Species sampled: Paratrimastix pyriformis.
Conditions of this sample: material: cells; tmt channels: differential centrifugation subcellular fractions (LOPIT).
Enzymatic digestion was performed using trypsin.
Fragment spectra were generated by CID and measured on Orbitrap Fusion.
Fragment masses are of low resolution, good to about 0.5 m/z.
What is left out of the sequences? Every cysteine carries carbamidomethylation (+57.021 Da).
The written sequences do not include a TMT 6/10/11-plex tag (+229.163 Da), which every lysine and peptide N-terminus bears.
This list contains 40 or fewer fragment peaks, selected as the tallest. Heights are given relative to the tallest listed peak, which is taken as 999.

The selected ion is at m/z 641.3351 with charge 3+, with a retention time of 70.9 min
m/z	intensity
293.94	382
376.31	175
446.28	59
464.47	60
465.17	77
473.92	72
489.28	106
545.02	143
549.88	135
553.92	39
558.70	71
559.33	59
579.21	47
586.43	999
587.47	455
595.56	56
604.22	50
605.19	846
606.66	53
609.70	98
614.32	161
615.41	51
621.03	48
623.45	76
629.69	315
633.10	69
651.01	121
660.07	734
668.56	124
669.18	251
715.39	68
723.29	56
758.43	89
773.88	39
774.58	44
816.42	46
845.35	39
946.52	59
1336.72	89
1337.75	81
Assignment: DTPAGSSTCTQ[Deamidated]PLK (98%)
Formula: C75[13C]8H138N18[15N]2O29S | Intensity explained: 64% | From protein: Tenascin (PAPYR_951, A0ABQ8UT77) | Measured neutral mass: 1920.983 Da | Residues the ladder does not order: D1-T2, P3-A4, G5-S6
Annotated peaks:
293.94	382	y3^2+
376.31	175	y1
446.28	59	b2
464.47	60	?
465.17	77	?
473.92	72	b8^2+
489.28	106	y2
545.02	143	b9-H2O^2+
549.88	135	?
553.92	39	b9^2+
558.70	71	?
559.33	59	?
579.21	47	?
586.43	999	y3
587.47	455	y3 iso1
595.56	56	?
604.22	50	b10^2+
605.19	846	?
606.66	53	?
609.70	98	?
614.32	161	b4
615.41	51	b4 iso1
621.03	48	?
623.45	76	?
629.69	315	?
633.10	69	?
651.01	121	?
660.07	734	b11-H2O^2+
668.56	124	?
669.18	251	b11^2+
715.39	68	y4
723.29	56	?
758.43	89	b6
773.88	39	b13^2+
774.58	44	?
816.42	46	y5
845.35	39	b7
946.52	59	b8
1336.72	89	b11
1337.75	81	b11 iso1